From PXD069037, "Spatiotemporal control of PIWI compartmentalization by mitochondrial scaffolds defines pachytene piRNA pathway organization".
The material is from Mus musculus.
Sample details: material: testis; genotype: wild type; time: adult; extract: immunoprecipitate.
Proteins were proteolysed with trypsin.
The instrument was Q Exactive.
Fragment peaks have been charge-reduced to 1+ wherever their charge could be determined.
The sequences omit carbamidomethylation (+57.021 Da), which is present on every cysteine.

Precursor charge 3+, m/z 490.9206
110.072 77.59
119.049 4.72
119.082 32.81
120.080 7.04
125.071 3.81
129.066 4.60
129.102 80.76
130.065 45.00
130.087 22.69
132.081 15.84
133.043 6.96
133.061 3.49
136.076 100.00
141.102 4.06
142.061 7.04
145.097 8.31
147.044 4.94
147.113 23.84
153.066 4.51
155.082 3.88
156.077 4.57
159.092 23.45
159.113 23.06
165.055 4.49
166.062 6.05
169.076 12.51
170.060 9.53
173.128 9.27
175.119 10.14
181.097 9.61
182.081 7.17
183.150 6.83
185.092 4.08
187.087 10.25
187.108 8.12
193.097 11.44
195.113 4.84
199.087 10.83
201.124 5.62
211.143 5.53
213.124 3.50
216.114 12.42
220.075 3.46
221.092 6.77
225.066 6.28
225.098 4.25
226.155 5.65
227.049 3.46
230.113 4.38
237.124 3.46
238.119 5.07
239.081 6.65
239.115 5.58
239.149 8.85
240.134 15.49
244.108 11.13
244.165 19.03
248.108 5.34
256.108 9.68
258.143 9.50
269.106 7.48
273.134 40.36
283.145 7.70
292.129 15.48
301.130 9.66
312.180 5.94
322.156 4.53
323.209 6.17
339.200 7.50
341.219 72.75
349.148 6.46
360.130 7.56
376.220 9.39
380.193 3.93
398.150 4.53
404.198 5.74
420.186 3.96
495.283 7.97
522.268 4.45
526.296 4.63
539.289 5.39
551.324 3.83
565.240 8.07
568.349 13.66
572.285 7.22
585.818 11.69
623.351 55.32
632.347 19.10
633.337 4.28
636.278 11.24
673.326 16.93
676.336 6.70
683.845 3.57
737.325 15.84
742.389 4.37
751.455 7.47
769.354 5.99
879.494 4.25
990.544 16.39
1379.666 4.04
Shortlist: {"NWYQQKPGQPPK": "very high"}
Modified residues: none; Elemental formula: C68H99N19O18; Calculated mass: 1469.7415 Da; Bond coverage: 8 of 11; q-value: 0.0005; Precursor neutral mass: 1469.740 Da
Peaks accounted for: {"y1": 147.113, "y2": 244.165, "y3": 341.219, "y5": 526.296, "y6": 623.351, "y6²⁺": 312.180, "y7": 751.455, "y8": 879.494, "y10²⁺": 585.818, "b2": 301.130, "y1-H2O": 129.102, "y1-NH3": 130.087, "y2-H2O": 226.155, "y3-H2O": 323.209, "y9-NH3": 990.544, "a2": 273.134, "internal PGQP": 380.193, "internal YQQ": 420.186, "immonium Y": 136.076, "immonium W": 159.092}